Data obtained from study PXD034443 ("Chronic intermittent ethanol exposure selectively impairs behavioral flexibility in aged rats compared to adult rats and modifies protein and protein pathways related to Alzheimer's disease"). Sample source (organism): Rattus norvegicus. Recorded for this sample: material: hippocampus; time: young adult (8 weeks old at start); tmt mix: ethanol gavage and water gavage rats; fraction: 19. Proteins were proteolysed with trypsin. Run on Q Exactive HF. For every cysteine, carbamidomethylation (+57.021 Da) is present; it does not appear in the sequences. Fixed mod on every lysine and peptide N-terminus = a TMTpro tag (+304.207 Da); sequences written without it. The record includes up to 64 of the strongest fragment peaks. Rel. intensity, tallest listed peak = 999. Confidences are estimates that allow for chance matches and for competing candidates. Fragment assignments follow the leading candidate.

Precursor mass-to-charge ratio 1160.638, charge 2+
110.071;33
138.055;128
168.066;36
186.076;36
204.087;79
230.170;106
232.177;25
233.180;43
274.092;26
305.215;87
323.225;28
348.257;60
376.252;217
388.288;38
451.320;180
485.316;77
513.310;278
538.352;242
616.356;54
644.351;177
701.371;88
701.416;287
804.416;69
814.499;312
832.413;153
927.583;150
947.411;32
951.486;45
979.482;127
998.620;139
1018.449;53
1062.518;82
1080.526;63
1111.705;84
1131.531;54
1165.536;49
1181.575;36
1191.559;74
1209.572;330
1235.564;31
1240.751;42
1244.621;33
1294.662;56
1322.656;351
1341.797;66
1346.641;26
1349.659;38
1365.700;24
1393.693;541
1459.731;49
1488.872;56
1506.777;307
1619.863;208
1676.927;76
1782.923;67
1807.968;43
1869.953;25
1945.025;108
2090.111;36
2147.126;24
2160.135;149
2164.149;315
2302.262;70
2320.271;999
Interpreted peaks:
- 451.320: y1
- 538.352: y2
- 701.416: y3
- 814.499: y4
- 927.583: y5
- 998.620: y6
- 1111.705: y7
- 1240.751: y8
- 1341.797: y9
- 1488.872: y10
- 1676.927: y12
- 1807.968: y13
- 1945.025: y14
- 376.252: b1
- 513.310: b2
- 644.351: b3
- 701.371: b4
- 832.413: b5
- 979.482: b6
- 1080.526: b7
- 1209.572: b8
- 1322.656: b9
- 1393.693: b10
- 1506.777: b11
- 1619.863: b12
- 1782.923: b13
- 1869.953: b14
- 1062.518: b7-H2O
- 1191.559: b8-H2O
- 348.257: a1
- 485.316: a2
- 616.356: a3
- 804.416: a5
- 951.486: a6
- 1181.575: a8
- 1294.662: a9
- 1365.700: a10
- 2320.271: precursor
- 110.071: imm(H)
- 305.215: intact tag
Peptide: AHMGMFTELAILYSK
Assignment confidence: 0.99
Calculated monoisotopic mass: 2319.2616 Da
Matched intensity: 81%
Bonds covered: 14 of 14
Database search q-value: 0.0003
Protein: Clathrin heavy chain 1 (Cltc, P11442)
Observed mass: 2319.261 Da